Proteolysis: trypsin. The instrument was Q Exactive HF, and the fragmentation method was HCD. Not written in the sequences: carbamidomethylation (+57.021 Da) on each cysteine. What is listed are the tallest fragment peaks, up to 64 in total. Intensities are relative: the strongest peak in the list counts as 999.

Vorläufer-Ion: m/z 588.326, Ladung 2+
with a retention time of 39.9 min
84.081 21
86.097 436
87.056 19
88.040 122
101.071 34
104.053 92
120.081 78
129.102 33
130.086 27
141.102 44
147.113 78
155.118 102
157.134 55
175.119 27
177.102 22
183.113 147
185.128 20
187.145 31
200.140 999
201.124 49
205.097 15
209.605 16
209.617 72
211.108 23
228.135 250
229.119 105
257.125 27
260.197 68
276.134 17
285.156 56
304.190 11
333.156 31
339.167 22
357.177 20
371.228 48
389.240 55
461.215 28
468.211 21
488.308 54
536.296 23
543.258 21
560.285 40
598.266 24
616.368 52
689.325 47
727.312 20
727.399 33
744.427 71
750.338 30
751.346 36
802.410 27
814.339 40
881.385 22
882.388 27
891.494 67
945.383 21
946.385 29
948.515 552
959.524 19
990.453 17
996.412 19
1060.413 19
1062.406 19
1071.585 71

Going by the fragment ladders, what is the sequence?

For the precursor at m/z 588.326 in charge state 2+, the neutral mass is 1174.637 Da.

y series | from C-terminus | start H2O + H+ (19.018):
y1 147.113: +128.095 = K
y2 260.197: +113.084 = L/I
y3 389.240: +129.043 = E
y4 488.308: +99.068 = V
y5 616.368: +128.060 = Q
y6 744.427: +128.059 = Q
y7 891.494: +147.067 = F
y8 948.515: +57.021 = G
From the last y ion to the intact peptide (MH+): 227.13 = tentatively A + R, or L/I + N, or Q + V, order unknown

Here is the b series, read from the N-terminus and starting from a proton (1.007):
b2 228.135: +227.128 = tentatively A + R, or L/I + N, or Q + V, order unknown
b3 285.156: +57.021 = G
b5 560.285: +275.129 = tentatively F + Q, or K + M(+15.99), order unknown

Combined: [227.128]GFQQVELK. These steps give only the mass of each gap. L is written for L/I.

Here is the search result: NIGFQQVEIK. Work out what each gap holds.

- NI: calculated 227.127, observed 227.128
The peptide's calculated mass is 1174.635 Da.

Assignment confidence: 0.99
Assignments:
  147.113 y1
  260.197 y2
  389.240 y3
  488.308 y4
  616.368 y5
  744.427 y6
  891.494 y7
  948.515 y8
  228.135 b2
  285.156 b3
  560.285 b5
  129.102 y1-H2O
  130.086 y1-NH3
  371.228 y3-H2O
  727.399 y6-NH3
  211.108 b2-NH3
  543.258 b5-NH3
  87.056 a1
  200.140 a2
  177.102 GF-CO internal
  201.124 VE-CO internal
  205.097 GF internal
  229.119 VE internal
  257.125 QQ internal
  276.134 FQ internal
  333.156 GFQ internal
  339.167 QVE-H2O internal
  357.177 QVE internal
  461.215 GFQQ internal
  84.081 immonium K-NH3
  86.097 immonium L/I
  101.071 immonium Q
  120.081 immonium F